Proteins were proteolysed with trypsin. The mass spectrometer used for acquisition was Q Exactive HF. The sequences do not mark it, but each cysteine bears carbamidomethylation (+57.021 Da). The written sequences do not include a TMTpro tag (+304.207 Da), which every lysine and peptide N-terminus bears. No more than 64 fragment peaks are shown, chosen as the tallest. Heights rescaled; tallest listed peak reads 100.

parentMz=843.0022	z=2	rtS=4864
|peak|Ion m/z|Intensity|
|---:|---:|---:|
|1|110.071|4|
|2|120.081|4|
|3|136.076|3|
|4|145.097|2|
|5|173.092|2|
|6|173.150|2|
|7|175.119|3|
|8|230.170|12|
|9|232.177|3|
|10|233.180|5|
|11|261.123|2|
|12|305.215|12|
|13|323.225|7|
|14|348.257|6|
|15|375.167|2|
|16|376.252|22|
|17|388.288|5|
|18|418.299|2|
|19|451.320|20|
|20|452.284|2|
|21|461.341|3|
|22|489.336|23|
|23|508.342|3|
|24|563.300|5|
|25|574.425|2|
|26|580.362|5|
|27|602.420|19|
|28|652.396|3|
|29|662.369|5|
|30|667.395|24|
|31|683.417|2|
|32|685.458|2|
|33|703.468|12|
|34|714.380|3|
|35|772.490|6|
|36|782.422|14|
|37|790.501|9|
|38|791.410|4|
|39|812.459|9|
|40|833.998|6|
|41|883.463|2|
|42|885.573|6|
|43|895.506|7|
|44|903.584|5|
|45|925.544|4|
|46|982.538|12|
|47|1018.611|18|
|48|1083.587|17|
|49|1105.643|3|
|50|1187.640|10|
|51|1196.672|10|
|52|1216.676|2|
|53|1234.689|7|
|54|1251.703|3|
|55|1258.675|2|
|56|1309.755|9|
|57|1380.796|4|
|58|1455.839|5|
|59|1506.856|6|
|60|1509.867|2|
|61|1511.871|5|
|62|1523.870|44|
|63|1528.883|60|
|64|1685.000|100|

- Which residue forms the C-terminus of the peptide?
  K = lysine.

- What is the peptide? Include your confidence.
  * ALLTSIDSEK - high, 99%

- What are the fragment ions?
  intact tag (305.215), a1 (348.257), b1 (376.252), y1 (451.320), a2 (461.341), b2 (489.336), a3 (574.425), y2 (580.362), b3 (602.420), y3 (667.395), b4-H2O (685.458), b4 (703.468), b5-H2O (772.490), y4 (782.422), b5 (790.501), prec-H2O++ (833.998), b6-H2O (885.573), y5 (895.506), b6 (903.584), y6 (982.538), b7 (1018.611), y7 (1083.587), b8 (1105.643), y8 (1196.672), b9-H2O (1216.676), b9 (1234.689), y9 (1309.755), prec (1685.000)

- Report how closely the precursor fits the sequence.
  By calculation the m/z is 843.0025, which means an error of -0.3 ppm.

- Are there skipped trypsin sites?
  Zero.

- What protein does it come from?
  Secretogranin-3 (Scg3, P47868), residues 285 to 294.

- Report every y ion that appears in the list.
  y1, y2, y3, y4, y5, y6, y7, y8 and y9.